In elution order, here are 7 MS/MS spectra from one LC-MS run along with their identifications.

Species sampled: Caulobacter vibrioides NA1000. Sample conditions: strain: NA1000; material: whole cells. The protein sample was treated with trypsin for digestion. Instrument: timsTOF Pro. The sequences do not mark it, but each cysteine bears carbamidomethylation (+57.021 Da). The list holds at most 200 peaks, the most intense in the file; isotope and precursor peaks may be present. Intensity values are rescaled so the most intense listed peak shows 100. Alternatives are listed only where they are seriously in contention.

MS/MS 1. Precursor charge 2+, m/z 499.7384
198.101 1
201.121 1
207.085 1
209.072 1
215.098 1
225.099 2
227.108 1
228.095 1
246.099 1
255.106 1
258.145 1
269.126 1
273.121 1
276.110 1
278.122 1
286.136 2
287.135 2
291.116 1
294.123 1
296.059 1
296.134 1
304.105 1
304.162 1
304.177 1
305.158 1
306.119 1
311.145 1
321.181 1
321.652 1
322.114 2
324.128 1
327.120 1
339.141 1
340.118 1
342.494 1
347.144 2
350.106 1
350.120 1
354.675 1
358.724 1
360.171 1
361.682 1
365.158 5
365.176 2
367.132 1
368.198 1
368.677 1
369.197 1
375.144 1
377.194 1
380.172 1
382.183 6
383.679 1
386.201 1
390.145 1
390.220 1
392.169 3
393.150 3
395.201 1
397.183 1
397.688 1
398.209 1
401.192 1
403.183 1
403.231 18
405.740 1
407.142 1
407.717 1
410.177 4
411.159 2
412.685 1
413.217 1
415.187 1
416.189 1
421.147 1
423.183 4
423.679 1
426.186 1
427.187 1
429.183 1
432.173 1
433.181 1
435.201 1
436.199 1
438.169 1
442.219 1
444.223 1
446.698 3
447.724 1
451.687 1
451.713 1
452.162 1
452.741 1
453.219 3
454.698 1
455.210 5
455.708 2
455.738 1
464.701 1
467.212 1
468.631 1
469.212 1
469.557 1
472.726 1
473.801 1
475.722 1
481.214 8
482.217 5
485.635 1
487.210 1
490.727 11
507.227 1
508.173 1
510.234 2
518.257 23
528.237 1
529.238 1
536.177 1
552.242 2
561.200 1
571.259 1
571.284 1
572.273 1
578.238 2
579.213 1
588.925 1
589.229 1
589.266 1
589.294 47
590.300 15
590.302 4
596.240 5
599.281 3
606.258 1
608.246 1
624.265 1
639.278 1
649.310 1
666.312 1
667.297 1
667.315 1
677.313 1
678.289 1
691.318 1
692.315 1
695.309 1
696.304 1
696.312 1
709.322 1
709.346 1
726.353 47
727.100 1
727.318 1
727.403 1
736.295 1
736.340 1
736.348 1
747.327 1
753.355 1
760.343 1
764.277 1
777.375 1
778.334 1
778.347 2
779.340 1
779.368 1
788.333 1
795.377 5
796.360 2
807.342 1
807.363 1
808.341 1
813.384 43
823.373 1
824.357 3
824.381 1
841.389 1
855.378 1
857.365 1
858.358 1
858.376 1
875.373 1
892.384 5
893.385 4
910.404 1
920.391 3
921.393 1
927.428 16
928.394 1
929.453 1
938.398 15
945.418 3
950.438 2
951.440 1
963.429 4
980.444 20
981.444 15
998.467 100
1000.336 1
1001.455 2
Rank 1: ANSHADVER
P(correct): 99%
Alternative assignments: none found
Error: +4.5 ppm | Share of listed intensity explained: 69% | From protein: Ornithine carbamoyltransferase (argF, Q9A653)
Fragment annotation: 225.10 int. SH; 255.11 b3-H2O; 273.12 b3; 278.12 int. SHA-H2O; 287.14 y2-NH3; 296.13 int. SHA; 304.16 y2; 324.13 int. HAD; 339.14 int. NSH; 354.68 y6-H2O++; 382.18 a4; 386.20 y3-NH3; 392.17 b4-H2O; 393.15 b4-NH3; 403.23 y3; 410.18 b4; 412.69 b8++; 453.22 a5; 455.21 y8-H2O++; 455.71 y8-H2O++ M+1; 481.21 b5; 482.22 b5 M+1; 490.73 precursor-H2O++; 518.26 y4; 571.28 y5-H2O; 572.27 y5-NH3; 579.21 b6-NH3; 589.29 y5; 590.30 y5 M+1; 590.30 y5 M+1; 596.24 b6; 667.32 a7; 678.29 b7-NH3; 695.31 b7; 696.31 b7 M+1; 709.32 y6-NH3; 726.35 y6; 795.38 y7-H2O; 796.36 y7-NH3; 813.38 y7; 824.36 b8; 910.40 y8-NH3; 927.43 y8; 998.47 precursor

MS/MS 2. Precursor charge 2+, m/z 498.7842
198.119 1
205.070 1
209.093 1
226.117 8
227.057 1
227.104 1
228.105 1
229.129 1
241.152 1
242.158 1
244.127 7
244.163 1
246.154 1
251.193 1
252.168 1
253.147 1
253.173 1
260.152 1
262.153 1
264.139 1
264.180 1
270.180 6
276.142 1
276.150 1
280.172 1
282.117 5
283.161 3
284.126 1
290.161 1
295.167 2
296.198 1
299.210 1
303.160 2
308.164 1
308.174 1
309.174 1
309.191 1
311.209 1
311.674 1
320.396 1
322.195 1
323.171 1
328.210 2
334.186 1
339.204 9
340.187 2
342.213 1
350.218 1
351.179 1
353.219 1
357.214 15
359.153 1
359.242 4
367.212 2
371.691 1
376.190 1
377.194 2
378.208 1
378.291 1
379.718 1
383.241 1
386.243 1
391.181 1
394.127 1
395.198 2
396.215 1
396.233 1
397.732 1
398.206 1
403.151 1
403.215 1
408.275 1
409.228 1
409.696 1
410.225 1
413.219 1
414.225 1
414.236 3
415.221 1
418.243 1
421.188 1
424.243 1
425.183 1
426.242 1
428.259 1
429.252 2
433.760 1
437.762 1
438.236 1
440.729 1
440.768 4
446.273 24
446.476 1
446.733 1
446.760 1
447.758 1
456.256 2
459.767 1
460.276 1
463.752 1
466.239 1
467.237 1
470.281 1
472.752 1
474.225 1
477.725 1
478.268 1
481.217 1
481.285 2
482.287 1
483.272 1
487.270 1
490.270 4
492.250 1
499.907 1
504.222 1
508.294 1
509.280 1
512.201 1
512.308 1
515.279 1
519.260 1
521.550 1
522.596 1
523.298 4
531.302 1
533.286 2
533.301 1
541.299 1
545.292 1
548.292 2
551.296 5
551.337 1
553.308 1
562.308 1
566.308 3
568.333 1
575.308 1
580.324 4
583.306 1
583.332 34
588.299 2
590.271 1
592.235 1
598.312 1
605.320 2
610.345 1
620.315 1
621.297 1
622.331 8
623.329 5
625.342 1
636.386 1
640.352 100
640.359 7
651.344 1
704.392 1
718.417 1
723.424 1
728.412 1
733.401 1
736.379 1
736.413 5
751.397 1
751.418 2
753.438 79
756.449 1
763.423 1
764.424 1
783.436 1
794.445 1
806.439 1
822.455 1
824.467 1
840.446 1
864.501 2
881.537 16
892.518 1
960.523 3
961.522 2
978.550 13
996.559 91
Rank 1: DKLGHSLAR
P(correct): 99%
Alternative assignments: none found
Error: +2.6 ppm | Share of listed intensity explained: 72% | From protein: Multifunctional fusion protein (ribA, A0A0H3C6U2)
Fragment annotation: 226.12 b2-H2O; 227.10 b2-NH3; 229.13 y2-NH3; 244.13 b2; 246.15 y2; 276.15 b5++; 283.16 y5-H2O++; 299.21 int. KLG; 308.17 int. LGH; 311.67 y6-H2O++; 339.20 b3-H2O; 340.19 b3-NH3; 342.21 y3-NH3; 357.21 b3; 359.24 y3; 386.24 a4; 403.22 b8-NH3++; 414.24 b4; 428.26 y4-H2O; 429.25 y4-NH3; 446.27 y4; 490.27 precursor-NH3++; 523.30 a5; 533.29 b5-H2O; 551.30 b5; 566.31 y5-NH3; 583.33 y5; 620.32 b6-H2O; 621.30 b6-NH3; 640.35 y6; 733.40 b7-H2O; 736.41 y7-NH3; 751.42 b7; 753.44 y7; 822.46 b8; 864.50 y8-NH3; 881.54 y8; 996.56 precursor

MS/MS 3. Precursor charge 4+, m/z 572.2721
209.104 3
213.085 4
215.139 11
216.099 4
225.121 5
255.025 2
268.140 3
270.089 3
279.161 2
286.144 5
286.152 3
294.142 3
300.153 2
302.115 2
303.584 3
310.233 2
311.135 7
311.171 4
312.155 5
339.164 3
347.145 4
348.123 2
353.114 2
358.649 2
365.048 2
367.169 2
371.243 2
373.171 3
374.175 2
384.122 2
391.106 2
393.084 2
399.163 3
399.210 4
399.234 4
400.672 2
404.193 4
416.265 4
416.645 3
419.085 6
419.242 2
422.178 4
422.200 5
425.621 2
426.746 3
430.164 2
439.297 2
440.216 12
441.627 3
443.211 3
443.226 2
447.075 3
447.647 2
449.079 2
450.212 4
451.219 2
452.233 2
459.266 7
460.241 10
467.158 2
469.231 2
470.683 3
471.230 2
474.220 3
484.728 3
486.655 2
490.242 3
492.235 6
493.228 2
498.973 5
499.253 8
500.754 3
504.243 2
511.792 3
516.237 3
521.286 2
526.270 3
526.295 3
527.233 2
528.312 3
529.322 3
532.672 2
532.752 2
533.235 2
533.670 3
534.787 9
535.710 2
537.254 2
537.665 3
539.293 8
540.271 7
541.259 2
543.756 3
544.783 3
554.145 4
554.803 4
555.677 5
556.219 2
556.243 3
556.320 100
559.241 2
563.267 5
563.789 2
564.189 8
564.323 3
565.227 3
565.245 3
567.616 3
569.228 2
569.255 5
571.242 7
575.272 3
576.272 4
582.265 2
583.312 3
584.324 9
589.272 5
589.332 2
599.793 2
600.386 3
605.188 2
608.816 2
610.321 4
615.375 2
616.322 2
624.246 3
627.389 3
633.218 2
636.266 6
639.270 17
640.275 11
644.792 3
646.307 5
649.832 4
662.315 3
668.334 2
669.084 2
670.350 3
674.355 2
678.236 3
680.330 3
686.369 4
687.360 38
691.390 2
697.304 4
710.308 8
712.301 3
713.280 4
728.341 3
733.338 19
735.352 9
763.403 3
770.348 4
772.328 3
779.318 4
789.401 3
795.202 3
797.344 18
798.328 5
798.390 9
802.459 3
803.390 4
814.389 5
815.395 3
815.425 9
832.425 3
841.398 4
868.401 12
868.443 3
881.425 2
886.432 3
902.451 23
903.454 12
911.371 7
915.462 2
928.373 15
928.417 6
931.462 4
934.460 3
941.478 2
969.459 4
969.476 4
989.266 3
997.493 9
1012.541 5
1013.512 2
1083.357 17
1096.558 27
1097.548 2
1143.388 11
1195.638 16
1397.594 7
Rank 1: VKDGKPQDEVVYMSAM[Oxidation]EESK
P(correct): 99%
Alternative assignments: none found
Error: +1.6 ppm | Share of listed intensity explained: 22% | From protein: DNA-directed RNA polymerase subunit beta (rpoB, B8GZW7)
Fragment annotation: 311.14 y5-H2O++; 347.15 y6-NH3++; 348.12 int. AM[Oxidation]E; 367.17 y7-CH4SO++; 399.16 y7++; 399.21 b11+++; 443.21 int. DEVV; 474.22 y4-H2O; 490.24 b9-H2O++; 492.24 y4; 499.25 b9++; 526.27 b14+++; 528.31 b5; 540.27 b10-NH3++; 569.26 int. PQDEV; 639.27 y5; 640.28 y5 M+1; 646.31 y6-CH4SO; 710.31 y6; 733.34 y7-CH4SO; 779.32 y7-H2O; 797.34 y7; 868.44 b8; 928.37 y8; 997.49 b9; 1096.56 b10; 1195.64 b11

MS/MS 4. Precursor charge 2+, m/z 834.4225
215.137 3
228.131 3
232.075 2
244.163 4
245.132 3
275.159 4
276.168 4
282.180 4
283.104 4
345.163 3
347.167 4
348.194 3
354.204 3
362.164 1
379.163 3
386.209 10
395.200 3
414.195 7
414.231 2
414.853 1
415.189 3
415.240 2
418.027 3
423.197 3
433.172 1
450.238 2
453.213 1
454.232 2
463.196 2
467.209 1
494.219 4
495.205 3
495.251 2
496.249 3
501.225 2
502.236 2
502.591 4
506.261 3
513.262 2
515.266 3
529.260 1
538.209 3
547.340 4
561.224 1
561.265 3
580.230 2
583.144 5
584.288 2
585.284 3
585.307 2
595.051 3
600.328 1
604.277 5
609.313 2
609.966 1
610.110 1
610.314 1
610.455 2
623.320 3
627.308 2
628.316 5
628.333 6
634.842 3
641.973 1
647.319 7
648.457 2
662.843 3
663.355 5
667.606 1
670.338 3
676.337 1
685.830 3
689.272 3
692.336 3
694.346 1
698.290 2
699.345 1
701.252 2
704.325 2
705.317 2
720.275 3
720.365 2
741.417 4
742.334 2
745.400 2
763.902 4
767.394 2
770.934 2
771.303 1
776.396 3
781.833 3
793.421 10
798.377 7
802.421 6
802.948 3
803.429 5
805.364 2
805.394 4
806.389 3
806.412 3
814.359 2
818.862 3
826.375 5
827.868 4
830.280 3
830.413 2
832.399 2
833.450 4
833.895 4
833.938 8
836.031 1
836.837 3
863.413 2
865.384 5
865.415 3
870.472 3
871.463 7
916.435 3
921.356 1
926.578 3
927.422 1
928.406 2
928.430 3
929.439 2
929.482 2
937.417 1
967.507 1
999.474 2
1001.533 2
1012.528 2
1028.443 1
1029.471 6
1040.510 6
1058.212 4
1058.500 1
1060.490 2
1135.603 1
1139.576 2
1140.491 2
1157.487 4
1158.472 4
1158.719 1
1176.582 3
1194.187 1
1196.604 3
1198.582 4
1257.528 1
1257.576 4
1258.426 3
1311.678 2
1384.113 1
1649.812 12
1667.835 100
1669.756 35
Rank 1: EVDKGVIEASFAM[Oxidation]GAK
P(correct): 90%
Alternative assignments: none found
Error: +4.1 ppm | Share of listed intensity explained: 26% | From protein: ABC transporter permease protein (CCNA_02750, A0A0H3CBD2)
Fragment annotation: 454.23 b4-H2O; 506.26 b10-NH3++; 529.26 b5; 628.33 b6; 662.84 y13++; 720.37 y14++; 741.42 b7; 798.38 y8; 802.42 precursor-CH4SO++; 870.47 b8; 927.42 y9; 1040.51 y10; 1139.58 y11; 1196.60 y12; 1667.84 precursor

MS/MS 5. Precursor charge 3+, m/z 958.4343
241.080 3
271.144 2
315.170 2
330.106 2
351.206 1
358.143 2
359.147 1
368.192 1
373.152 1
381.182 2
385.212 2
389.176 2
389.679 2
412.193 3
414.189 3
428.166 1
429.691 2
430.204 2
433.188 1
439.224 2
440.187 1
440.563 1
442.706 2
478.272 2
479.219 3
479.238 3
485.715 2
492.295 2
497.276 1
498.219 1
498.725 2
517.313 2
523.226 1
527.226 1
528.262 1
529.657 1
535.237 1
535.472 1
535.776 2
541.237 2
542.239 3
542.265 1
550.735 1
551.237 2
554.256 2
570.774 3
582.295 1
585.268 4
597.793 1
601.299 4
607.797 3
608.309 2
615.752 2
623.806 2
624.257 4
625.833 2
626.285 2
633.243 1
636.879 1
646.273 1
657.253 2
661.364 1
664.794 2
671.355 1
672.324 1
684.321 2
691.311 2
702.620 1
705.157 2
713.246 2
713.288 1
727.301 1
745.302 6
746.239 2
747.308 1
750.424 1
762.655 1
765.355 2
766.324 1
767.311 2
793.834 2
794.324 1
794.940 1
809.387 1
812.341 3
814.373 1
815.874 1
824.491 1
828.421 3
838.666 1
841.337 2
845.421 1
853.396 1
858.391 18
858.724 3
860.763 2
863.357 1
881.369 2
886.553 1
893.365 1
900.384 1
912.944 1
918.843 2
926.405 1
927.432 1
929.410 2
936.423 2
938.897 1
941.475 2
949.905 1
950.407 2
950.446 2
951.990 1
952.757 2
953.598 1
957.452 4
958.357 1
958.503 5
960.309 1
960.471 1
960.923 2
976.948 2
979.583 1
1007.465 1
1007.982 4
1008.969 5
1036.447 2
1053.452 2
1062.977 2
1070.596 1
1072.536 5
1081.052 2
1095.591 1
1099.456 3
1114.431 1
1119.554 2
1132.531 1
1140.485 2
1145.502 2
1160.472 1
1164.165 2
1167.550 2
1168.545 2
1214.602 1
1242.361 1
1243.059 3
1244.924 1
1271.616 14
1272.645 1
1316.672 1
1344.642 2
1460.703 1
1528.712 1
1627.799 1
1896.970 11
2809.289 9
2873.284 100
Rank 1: SSGAHTGDVSAEM[Oxidation]VADAGGSLVICGHSER
P(correct): 99%
Alternative assignments: none found
Error: +3.3 ppm | Share of listed intensity explained: 45% | From protein: Triosephosphate isomerase (tpiA, Q9A733)
Fragment annotation: 373.15 y6++; 412.19 a5; 429.69 y7++; 440.19 b5; 479.24 y8++; 485.72 b11++; 523.23 b6-H2O; 528.26 y4; 535.78 y9++; 541.24 b6; 570.77 y10-NH3++; 585.27 y5; 607.80 y11++; 713.29 b8; 727.30 y6-H2O; 745.30 y6; 766.32 b16++; 812.34 b9; 858.39 y7; 881.37 b10-H2O; 893.37 b20-H2O++; 949.91 b21-H2O++; 950.41 b21-H2O++ M+1; 952.76 precursor-NH3+++; 1099.46 b12; 1214.60 y11; 1271.62 y12; 1528.71 y15; 1627.80 y16; 2873.28 precursor

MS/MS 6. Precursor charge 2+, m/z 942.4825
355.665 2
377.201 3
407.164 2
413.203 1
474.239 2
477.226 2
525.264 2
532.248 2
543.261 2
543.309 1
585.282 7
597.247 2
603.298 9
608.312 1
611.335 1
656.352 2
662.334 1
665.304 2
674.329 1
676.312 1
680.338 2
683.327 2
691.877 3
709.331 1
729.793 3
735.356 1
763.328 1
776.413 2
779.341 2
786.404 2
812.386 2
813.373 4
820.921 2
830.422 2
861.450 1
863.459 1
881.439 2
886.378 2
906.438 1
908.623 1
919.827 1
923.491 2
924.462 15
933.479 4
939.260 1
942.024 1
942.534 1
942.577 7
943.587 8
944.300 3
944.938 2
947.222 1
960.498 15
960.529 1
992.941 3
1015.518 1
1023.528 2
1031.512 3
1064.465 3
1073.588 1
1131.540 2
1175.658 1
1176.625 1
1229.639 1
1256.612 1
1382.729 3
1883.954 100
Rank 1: LMAADAHTIPLFPETEK
P(correct): 90%
Alternative assignments: none found
Error: +0.3 ppm | Share of listed intensity explained: 62% | From protein: GPH-family phosphatase (CCNA_01715, A0A0H3C789)
Fragment annotation: 377.20 y3; 585.28 y5-H2O; 603.30 y5; 656.35 y11++; 691.88 y12++; 863.46 y7; 906.44 b9-H2O; 924.46 b9; 933.48 precursor-H2O++; 960.50 y8; 1073.59 y9; 1382.73 y12; 1883.95 precursor

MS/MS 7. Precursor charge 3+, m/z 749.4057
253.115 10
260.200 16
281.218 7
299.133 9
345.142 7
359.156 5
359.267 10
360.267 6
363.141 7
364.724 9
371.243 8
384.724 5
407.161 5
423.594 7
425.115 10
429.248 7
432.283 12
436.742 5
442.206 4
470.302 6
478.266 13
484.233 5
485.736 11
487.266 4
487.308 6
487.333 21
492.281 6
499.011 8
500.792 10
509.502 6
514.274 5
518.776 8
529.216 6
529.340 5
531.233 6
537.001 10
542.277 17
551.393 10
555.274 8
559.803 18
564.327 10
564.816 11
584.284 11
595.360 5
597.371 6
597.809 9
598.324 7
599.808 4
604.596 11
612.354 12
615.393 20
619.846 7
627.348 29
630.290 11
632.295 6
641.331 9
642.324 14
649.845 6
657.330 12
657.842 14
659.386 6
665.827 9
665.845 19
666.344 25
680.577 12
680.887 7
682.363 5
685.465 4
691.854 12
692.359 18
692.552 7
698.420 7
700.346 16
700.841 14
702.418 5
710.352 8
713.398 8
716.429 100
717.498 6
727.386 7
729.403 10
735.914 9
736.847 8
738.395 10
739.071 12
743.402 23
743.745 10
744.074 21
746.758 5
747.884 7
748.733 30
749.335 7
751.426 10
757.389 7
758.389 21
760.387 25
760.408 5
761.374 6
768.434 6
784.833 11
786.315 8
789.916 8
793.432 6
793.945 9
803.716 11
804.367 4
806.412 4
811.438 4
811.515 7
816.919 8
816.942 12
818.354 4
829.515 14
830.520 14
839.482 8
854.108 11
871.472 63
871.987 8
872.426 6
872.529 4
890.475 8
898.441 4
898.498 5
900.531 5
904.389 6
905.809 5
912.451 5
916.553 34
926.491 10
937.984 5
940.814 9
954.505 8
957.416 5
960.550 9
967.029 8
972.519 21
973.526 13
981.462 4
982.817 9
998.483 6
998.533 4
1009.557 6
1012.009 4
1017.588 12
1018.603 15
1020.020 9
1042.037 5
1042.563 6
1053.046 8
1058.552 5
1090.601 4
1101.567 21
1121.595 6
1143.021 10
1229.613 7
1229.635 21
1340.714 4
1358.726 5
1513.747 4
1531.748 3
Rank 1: RLIEDMLTEQTSITQQVLK
P(correct): 99%
Alternative assignments: none found
Error: -1.6 ppm | Share of listed intensity explained: 38% | From protein: NAD-specific glutamate dehydrogenase GdhZ (gdhZ, A0A0H3C571)
Fragment annotation: 260.20 y2; 359.16 int. TEQ; 359.27 y3; 470.30 y4-NH3; 487.33 y4; 500.79 y9-NH3++; 542.28 b9-H2O++; 564.33 y10-H2O++; 564.82 y10-NH3++; 615.39 y5; 627.35 b5; 657.33 b11-NH3++; 665.85 b11++; 666.34 b11++ M+1; 698.42 y6-H2O; 700.35 b12-H2O++; 716.43 y6; 735.91 y13-H2O++; 743.40 precursor-H2O+++; 757.39 b13-NH3++; 758.39 b6; 811.52 y7-H2O; 829.52 y7; 830.52 y7 M+1; 871.47 b7; 916.55 y8; 954.51 b8-H2O; 972.52 b8; 973.53 b8 M+1; 1017.59 y9; 1042.04 b18-NH3++; 1101.57 b9; 1229.61 b10; 1358.73 y12-NH3; 1513.75 b13-NH3